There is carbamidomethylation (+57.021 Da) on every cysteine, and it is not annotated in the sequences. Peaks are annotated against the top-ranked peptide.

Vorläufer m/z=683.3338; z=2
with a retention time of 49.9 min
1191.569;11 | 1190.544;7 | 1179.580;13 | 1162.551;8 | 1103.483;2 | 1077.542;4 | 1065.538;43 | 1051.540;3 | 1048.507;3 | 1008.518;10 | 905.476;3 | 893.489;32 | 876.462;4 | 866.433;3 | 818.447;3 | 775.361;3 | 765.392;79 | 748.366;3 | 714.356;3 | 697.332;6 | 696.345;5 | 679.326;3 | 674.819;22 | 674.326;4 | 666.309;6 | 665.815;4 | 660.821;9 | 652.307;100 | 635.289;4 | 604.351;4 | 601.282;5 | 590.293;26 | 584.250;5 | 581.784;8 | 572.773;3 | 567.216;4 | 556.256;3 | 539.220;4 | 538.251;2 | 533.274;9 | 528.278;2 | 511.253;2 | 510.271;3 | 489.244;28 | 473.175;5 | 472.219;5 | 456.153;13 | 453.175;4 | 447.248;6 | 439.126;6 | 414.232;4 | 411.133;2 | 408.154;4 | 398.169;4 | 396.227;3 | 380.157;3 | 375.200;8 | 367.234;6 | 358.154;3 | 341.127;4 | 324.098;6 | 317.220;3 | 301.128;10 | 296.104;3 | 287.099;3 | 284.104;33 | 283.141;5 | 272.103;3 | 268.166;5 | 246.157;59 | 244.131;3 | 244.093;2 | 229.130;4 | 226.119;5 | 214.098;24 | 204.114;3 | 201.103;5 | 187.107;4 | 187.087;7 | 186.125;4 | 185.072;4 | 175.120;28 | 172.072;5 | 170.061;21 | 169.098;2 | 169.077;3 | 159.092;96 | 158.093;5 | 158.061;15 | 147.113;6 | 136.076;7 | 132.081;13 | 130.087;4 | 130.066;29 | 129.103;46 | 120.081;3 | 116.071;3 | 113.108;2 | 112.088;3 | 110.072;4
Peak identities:
- 112.088: imm. R-NH3
- 136.076: imm. Y
- 158.093: y1-NH3
- 159.092: imm. W
- 172.072: int(NG)
- 175.120: y1
- 229.130: y2-NH3
- 244.093: int(NE)
- 244.131: int(DK)
- 246.157: y2
- 284.104: b2-NH3
- 287.099: int(NGD)
- 301.128: b2
- 341.127: b3-NH3
- 358.154: b3
- 375.200: y3
- 447.248: y7++
- 456.153: b4-NH3
- 472.219: y4-NH3
- 473.175: b4
- 489.244: y4
- 533.274: y9++
- 581.784: y10-NH3++
- 584.250: b5-NH3
- 590.293: y10++
- 601.282: b5
- 652.307: y5
- 674.326: precursor-H2O++
- 674.819: precursor-NH3++
- 696.345: b6-H2O
- 697.332: b6-NH3
- 714.356: b6
- 748.366: y6-NH3
- 765.392: y6
- 876.462: y7-NH3
- 893.489: y7
- 1008.518: y8
- 1048.507: y9-NH3
- 1065.538: y9
- 1103.483: b9-NH3
- 1162.551: y10-NH3
- 1179.580: y10
Plausible peptides:
- WNGDKLYNEAR (99%)
Molecular formula: C60H88N18O19; Mass error: +4.2 ppm; Backbone bonds with an ion: 10 of 10; Protein: Eosinophil peroxidase (EPX, P11678); Residues: 409-419; Order taken from the database: none

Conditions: Organism of origin: Homo sapiens. Conditions of this sample: material: colon mucosa biopsy (sigmoid); clinical group: ulcerative colitis (non-inflamed tissue); method: nanoLC C18, Q Exactive Plus, positive DDA, label-free. Protease used: trypsin. Fragmented using HCD.